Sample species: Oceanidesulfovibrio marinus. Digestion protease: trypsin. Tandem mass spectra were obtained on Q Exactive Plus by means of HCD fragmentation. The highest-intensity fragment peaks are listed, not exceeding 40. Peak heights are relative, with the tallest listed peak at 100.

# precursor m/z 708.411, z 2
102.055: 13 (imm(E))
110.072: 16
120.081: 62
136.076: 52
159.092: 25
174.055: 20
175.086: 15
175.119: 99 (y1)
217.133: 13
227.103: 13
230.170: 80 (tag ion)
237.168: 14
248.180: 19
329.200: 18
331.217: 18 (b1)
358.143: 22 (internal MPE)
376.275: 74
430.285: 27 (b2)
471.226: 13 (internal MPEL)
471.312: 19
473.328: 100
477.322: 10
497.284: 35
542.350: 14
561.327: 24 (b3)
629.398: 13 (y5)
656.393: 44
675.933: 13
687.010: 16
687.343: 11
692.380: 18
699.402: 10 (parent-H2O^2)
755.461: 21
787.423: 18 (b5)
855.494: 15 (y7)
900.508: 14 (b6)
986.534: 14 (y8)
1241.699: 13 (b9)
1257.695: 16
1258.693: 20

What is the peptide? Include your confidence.
[+229.1629]-TVMPELLLDR (confidence 0.99)

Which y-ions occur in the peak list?
y1, y5, y7 and y8.